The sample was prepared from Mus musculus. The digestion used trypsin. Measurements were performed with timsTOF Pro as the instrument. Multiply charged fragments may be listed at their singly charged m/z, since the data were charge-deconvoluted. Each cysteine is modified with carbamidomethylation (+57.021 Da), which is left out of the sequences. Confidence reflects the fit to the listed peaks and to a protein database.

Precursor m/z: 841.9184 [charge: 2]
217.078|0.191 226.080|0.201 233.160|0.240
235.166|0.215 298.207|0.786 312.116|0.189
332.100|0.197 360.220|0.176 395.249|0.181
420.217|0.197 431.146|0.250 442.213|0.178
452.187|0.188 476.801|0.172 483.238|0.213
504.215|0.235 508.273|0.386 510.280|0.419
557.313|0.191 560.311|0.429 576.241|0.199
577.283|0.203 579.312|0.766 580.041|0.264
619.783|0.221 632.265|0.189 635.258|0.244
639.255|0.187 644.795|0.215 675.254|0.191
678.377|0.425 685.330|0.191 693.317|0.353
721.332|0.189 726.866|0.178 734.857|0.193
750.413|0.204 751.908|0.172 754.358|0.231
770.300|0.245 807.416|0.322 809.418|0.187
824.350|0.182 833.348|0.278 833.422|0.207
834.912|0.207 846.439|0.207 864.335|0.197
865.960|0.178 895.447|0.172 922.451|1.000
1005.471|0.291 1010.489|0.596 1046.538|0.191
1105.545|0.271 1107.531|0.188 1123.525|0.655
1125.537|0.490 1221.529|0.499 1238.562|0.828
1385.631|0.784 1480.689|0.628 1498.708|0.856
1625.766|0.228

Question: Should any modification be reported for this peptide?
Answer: Yep: deamidation on N5.

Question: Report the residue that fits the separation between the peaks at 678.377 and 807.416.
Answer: The gap equals 129.039 and corresponds to glutamate (E), which has a residue mass of 129.043.

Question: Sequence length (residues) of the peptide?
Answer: It contains 15 residues.

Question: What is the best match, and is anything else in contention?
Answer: ALLFN(+0.98)NSDEVADFVK [99%]

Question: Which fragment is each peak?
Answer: y_4 (508.273); y_5 (579.312); y_6 (678.377); y_7 (807.416); y_8 (922.451); y_10 (1123.525); y_11 (1238.562); y_11 2+ (619.783); y_12 (1385.631); y_12 2+ (693.317); y_13 (1498.708); b_3 (298.207); b_5 (560.311); b_9 (1005.471); y_11-NH3 (1221.529); y_13-H2O (1480.689)

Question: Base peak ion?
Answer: The ion y_8 accounts for m/z 922.451: the last 8 residues (DEVADFVK), charge 1+.

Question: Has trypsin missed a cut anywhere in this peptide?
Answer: None were missed.

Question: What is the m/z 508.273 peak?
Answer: The peak at m/z 508.273 comes from y_4, that is, the last 4 residues (DFVK), charge 1+.

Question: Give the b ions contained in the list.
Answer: b3, b5 and b9.